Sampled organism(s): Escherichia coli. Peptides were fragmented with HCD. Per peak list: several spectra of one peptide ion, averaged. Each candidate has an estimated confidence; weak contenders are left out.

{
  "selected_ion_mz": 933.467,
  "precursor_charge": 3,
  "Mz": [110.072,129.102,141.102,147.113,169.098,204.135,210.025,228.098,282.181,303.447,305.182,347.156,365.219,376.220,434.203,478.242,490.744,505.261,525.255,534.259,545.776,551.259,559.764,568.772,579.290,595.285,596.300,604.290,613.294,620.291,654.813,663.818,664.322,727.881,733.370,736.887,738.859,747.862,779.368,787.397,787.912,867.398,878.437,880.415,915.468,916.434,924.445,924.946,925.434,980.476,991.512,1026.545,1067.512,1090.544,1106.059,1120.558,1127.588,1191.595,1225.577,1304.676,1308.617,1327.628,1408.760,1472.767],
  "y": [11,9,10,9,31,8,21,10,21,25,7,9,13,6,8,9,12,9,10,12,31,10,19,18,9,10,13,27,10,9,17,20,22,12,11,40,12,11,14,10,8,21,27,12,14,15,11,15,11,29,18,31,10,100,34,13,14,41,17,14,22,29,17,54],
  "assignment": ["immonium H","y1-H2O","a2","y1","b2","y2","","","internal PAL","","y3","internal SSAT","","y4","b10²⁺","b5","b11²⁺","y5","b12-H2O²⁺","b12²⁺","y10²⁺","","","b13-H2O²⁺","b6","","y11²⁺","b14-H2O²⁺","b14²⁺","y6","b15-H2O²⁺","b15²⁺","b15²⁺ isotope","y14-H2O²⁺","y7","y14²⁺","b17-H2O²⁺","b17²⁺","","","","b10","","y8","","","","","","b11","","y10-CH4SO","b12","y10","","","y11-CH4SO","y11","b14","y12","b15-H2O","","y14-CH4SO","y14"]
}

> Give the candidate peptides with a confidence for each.
PAHTATGSSGISSATPALTPLM(+15.99)LDEATGK - very strong, 99%

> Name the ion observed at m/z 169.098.
What appears at m/z 169.098 is b2, namely the first 2 residues (PA), charge 1+.

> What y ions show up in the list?
y1, y2, y3, y4, y5, y6, y7, y8, y10, y11, y12 and y14.